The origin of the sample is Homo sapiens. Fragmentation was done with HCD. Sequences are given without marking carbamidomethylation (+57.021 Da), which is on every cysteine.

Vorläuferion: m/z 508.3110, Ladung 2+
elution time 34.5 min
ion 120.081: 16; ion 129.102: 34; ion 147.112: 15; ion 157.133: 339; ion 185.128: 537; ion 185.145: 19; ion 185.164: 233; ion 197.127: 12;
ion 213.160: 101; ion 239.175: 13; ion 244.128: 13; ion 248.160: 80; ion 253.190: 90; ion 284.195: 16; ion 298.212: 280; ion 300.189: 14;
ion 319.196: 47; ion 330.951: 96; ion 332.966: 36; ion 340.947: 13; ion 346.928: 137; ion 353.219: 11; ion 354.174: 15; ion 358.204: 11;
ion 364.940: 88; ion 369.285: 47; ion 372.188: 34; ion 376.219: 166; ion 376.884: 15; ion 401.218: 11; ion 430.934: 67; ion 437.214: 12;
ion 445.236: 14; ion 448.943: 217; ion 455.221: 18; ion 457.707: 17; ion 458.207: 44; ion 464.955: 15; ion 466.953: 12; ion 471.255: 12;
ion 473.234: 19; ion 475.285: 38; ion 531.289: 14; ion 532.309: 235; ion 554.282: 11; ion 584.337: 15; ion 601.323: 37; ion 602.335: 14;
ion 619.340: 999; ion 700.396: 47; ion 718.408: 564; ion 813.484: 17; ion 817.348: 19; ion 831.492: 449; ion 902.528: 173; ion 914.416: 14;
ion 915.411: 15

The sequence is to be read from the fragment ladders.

At charge 2+, a precursor m/z of 508.3110 gives a neutral mass of 1014.607 Da.

y ions, from the C-terminus, starting at water plus a proton (19.018):
y1 147.112: +128.094 = K
y2 248.160: +101.048 = T
y3 319.196: +71.036 = A
y4 376.219: +57.023 = G
y5 475.285: +99.066 = V
y6 532.309: +57.024 = G
y7 619.340: +87.031 = S
y8 718.408: +99.068 = V
y9 831.492: +113.084 = L/I
y10 902.528: +71.036 = A
Remaining mass between the last y ion and MH+: 113.09 = L/I

The b series goes from the N-terminus, and its starting value is a proton (1.007):
b2 185.128: +184.121 = tentatively A + L/I, order unknown
b3 298.212: +113.084 = L/I

Sequence matched: LALVSGVGATK (theoretical mass 1014.607 Da). The ladders do not distinguish L from I.

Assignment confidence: 99%
Peak annotations: {"129.102": "y1-H2O", "147.112": "y1", "157.133": "a2", "185.128": "b2", "185.164": "internal LV-CO", "213.160": "internal LV", "244.128": "internal VSG", "248.160": "y2", "284.195": "internal ALV", "298.212": "b3", "300.189": "internal LVS", "319.196": "y3", "358.204": "y4-H2O", "376.219": "y4", "475.285": "y5", "532.309": "y6", "601.323": "y7-H2O", "619.340": "y7", "700.396": "y8-H2O", "718.408": "y8", "813.484": "y9-H2O", "831.492": "y9", "902.528": "y10"}